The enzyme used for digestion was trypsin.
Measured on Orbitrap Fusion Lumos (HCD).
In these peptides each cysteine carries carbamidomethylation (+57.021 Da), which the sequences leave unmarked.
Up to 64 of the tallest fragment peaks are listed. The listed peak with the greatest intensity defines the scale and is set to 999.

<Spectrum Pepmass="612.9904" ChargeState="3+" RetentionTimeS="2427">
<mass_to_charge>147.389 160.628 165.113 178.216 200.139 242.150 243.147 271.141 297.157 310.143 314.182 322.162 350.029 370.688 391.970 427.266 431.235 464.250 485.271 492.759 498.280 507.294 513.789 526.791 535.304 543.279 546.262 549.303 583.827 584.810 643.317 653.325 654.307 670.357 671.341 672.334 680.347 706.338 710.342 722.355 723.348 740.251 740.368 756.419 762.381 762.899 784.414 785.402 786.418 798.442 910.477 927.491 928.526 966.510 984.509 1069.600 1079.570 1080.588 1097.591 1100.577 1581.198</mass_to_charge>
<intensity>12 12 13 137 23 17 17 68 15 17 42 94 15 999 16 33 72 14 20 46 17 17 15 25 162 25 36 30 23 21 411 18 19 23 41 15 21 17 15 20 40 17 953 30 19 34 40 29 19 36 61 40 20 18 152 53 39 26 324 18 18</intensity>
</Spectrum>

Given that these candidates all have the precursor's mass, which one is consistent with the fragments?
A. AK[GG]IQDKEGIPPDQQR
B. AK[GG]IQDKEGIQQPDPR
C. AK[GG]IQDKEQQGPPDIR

Candidate A, AK[GG]IQDKEGIPPDQQR. Compare the matched b and y ions: 17 for A, 14 for B and 8 for C.

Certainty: high, 99%
Fragment ions:
- 242.150: internal IQ
- 297.157: b2-NH3
- 314.182: b2
- 322.162: y5^2
- 370.688: y6^2
- 427.266: b3
- 431.235: y3
- 464.250: b7^2
- 485.271: internal IQDK
- 492.759: b8^2
- 546.262: y4
- 549.303: b9^2
- 643.317: y5
- 653.325: b5-NH3
- 670.357: b5
- 722.355: y6-H2O
- 723.348: y6-NH3
- 740.368: y6
- 798.442: b6
- 910.477: y8
- 927.491: b7
- 966.510: b8-H2O
- 984.509: b8
- 1069.600: a9
- 1079.570: b9-H2O
- 1097.591: b9